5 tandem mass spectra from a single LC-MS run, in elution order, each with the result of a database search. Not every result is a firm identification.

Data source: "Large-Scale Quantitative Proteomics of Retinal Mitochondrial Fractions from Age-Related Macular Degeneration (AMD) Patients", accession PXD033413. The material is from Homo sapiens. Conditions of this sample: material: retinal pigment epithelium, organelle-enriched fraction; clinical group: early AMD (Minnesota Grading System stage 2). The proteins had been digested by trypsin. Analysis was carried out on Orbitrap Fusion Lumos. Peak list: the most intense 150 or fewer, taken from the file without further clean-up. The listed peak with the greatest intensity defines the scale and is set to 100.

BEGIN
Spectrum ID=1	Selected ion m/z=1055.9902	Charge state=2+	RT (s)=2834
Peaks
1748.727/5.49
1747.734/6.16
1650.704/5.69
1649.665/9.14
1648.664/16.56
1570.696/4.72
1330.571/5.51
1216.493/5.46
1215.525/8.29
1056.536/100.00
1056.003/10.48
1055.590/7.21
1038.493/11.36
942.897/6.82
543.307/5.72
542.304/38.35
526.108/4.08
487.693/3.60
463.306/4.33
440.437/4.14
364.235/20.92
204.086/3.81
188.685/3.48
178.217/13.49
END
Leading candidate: ILHVNGFN[Deamidated]GEGGEEDPQAAR
How sure: moderate, 75%
Could also be: ILHVN[Deamidated]GFNGEGGEEDPQAAR [very weak, 10%]
Localization is not certain.
Ions assigned (first sequence): y(5) (542.304), b(3) (364.235), y(16) (1648.664), y(16) 13C (1649.665), y(12) (1215.525), y(18)++ (942.897), y(17) (1747.734), y(5) 13C (543.307), y(13) (1330.571), y(17) 13C (1748.727), b(4) (463.306)

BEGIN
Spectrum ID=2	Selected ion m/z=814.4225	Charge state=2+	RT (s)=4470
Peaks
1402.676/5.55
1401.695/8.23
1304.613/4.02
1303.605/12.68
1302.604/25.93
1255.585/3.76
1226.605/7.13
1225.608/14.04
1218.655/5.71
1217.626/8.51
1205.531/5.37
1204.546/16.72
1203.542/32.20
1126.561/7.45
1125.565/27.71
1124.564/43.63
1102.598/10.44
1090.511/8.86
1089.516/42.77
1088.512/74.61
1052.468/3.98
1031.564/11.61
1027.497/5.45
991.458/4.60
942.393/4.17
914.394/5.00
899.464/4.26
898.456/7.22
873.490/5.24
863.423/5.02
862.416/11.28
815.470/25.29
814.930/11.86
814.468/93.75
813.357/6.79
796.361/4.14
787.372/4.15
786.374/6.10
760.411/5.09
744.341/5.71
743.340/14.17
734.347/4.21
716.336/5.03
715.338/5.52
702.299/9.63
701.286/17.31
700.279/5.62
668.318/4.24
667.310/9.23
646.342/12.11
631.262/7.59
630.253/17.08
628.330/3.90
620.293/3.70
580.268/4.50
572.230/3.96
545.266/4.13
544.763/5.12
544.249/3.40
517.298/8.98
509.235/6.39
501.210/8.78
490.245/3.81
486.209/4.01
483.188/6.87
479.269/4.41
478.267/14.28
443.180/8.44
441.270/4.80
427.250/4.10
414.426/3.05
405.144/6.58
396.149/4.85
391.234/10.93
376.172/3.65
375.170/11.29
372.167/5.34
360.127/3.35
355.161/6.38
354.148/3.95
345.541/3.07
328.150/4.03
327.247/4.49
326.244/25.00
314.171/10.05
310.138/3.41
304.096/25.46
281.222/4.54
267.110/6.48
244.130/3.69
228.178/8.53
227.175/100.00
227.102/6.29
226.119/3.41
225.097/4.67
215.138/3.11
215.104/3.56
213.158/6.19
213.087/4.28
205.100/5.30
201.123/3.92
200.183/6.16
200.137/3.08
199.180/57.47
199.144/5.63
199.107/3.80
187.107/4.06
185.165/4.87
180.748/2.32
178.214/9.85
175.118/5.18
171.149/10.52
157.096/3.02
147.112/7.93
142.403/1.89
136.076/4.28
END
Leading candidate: LLVVDPETDEQLQ[Deamidated]K
How sure: weak, 60%
Could also be: LLVVDPETDEQ[Deamidated]LQK [very weak, 35%]
Localization is not certain.
Ions assigned (first sequence): b(2) (227.175), y(9) (1088.512), a(2) (199.180), y(9) 13C (1089.516), y(10) (1203.542), y(11) (1302.604), b(3) (326.244), y(10) 13C (1204.546), y(11) 13C (1303.605), y(5) (646.342), y(7) (862.416), int(VV-CO) (171.149), int(VVD) (314.171), y(4) (517.298), y(9) 13C2 (1090.511), b(2) 13C (228.178), int(DPET) (443.180), y(1) (147.112), int(PE) (227.102), int(LV) (213.158), a(2) 13C (200.183), int(VV) (199.144), int(PETDEQ) (700.279), y(9)++ (544.763), y(7) 13C (863.423), int(LV-CO) (185.165), y(8) (991.458), b(3) 13C (327.247), int(DP) (213.087), y(9)++ 13C (545.266), int(VD-CO) (187.107), int(PET) (328.150), y(11) 13C2 (1304.613), y(5)-H2O (628.330), int(PE-CO) (199.107), int(VD) (215.104), int(PET-H2O) (310.138)

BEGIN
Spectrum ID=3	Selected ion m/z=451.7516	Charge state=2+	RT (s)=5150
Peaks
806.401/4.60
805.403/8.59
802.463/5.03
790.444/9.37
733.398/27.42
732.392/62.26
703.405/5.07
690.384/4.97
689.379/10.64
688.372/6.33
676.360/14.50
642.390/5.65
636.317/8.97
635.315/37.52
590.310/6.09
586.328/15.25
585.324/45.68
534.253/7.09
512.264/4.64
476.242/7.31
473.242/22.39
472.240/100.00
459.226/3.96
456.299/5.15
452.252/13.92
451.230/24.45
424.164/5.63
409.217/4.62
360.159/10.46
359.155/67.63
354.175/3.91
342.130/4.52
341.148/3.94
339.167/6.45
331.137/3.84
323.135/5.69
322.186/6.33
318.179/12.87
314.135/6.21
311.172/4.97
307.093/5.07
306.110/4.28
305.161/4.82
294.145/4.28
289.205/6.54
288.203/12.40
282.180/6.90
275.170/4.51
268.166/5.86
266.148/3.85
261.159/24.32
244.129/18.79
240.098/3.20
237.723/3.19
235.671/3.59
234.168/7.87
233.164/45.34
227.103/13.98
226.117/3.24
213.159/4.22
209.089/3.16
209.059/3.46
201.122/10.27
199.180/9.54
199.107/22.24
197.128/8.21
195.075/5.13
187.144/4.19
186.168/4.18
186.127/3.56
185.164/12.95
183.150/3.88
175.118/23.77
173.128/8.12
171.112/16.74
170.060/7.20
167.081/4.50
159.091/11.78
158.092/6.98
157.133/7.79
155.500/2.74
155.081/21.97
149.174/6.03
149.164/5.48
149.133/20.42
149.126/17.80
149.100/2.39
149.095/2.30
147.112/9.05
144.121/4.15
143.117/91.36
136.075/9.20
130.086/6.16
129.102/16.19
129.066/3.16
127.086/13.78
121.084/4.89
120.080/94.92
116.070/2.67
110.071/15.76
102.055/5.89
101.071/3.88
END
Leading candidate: GLFIIDD[Dehydrated]K
How sure: strong, 90%
Precursor mass error: -2.5 ppm | Bond coverage: 6 of 7 | Order not fixed by the main ion series: G1-L2
Ions assigned: y(4) (472.240), Imm-F (120.080), a(2) (143.117), y(3) (359.155), y(6) (732.392), y(5) (585.324), int(LF-CO) (233.164), y(6) 13C (733.398), int(LF) (261.159), y(4) 13C (473.242), y(2) (244.129), b(2) (171.112), y(1)-H2O (129.102), y(5) 13C (586.328), y(2)-NH3 (227.103), b(3) (318.179), y(3) 13C (360.159), y(1) (147.112), int(LF-CO) 13C (234.168), y(1)-NH3 (130.086), Imm-F 13C (121.084), y(3)-NH3 (342.130), a(2) 13C (144.121), y(3)-H2O (341.148), y(2)-H2O (226.117)

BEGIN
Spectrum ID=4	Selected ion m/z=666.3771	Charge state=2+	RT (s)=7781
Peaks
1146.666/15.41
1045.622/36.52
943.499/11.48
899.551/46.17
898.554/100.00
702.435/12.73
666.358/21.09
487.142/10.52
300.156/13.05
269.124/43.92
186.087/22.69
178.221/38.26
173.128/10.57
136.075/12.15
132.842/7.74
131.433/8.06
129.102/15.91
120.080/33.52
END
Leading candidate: NATFPVAIVMLR
How sure: strong, 90%
Precursor mass error: -2.6 ppm | Bond coverage: 4 of 11 | Order not fixed by the main ion series: N1-A2, P5-V6, A7-R12
Ions assigned: y(8) (898.554), y(8) 13C (899.551), b(3)-H2O (269.124), y(9) (1045.622), Imm-F (120.080), b(2) (186.087), y(10) (1146.666), y(6) (702.435)

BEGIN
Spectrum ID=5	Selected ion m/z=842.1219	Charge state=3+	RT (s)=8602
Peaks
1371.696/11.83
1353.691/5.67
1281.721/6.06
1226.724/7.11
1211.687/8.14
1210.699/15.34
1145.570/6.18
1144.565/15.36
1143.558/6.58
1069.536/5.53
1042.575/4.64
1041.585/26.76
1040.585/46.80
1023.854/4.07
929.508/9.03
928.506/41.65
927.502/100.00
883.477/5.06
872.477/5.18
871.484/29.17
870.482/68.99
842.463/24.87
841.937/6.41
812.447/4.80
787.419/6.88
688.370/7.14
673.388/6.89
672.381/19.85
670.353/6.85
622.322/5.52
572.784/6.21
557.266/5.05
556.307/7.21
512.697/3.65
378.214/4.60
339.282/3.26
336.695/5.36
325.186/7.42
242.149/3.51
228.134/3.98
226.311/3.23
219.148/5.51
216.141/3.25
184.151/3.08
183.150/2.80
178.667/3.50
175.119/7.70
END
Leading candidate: EAGLFGLVNN[Deamidated]AGVAGIIGPTPWLTR
How sure: moderate, 65%
Could also be: EAGLFGLVN[Deamidated]NAGVAGIIGPTPWLTR [very weak, 20%]
Localization is not certain.
Ions assigned (first sequence): y(8) (927.502), y(7) (870.482), y(9) (1040.585), y(8) 13C (928.506), y(7) 13C (871.484), y(9) 13C (1041.585), y(5) (672.381), b(12) (1144.565), y(11) (1210.699), b(15) (1371.696), y(8) 13C2 (929.508), y(1) (175.119), b(7) (688.370), y(5) 13C (673.388), b(7)-H2O (670.353), b(12) 13C (1145.570), y(12) (1281.721), b(15)-H2O (1353.691), b(11)-H2O (1069.536), y(5)++ (336.695), b(9)-H2O (883.477), b(6)-H2O (557.266), y(16)++ (812.447), y(6)-H2O++ (378.214), int(AGV) (228.134), int(AGL) (242.149)